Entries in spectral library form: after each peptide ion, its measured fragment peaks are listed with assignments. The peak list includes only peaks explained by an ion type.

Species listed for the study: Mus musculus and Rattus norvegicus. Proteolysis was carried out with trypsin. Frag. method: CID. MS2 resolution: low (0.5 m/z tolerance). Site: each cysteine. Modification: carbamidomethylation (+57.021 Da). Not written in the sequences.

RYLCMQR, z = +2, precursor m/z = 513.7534
175.08;52 y1
286.22;22 y2-17
303.18;29 b2-17 or y2
405.38;29 a3
433.32;47 b3
576.36;43 b4-17
593.37;75 b4
594.34;51 y4
696.40;44 a5
707.38;100 y5
724.37;58 b5
835.38;22 b6-17
852.44;84 b6
870.48;91 y6
Match probability: 99%